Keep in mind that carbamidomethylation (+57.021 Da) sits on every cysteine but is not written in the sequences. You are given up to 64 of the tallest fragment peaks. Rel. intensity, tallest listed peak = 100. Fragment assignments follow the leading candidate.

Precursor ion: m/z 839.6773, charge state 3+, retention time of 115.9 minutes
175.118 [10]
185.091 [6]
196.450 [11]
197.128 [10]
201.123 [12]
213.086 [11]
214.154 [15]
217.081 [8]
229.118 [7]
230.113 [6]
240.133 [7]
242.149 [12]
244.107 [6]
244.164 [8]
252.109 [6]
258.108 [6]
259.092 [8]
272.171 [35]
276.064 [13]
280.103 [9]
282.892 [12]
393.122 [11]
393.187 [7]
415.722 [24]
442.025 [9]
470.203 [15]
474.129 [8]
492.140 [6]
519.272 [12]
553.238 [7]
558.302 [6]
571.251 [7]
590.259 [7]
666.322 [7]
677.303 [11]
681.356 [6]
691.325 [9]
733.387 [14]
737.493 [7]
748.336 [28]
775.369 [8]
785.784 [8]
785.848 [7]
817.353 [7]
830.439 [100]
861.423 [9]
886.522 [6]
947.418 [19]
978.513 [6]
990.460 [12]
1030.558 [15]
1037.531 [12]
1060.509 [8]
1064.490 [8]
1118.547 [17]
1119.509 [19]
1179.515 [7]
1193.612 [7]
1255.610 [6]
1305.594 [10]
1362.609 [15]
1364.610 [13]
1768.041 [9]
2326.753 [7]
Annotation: 733.387: y6, 830.439: y7, 415.722: y7^2+, 1030.558: y9, 1193.612: y10, 276.064: b2, 492.140: b4, 474.129: b4-H2O, 470.203: internal-PGWE, 571.251: internal-PGWET
Candidate: CDSEEQEDGGGCYSIPGWETLK [good, 90%]
Matched intensity: 28%
Bonds covered: 6 of 21
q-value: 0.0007
From protein: Glycogen debranching enzyme (AGL, A0A671UFB2)
Protein positions: 921-942
Neutral mass: 2516.010 Da
Residues the ladder does not order: C1-D2, S3-E4, E5-C12, S14-I15, G17-K22

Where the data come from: The sample under study is from Sparus aurata. The sample: material: skin mucus; treatment: hypoxia. Digestion: trypsin. Analysis was carried out on Q Exactive.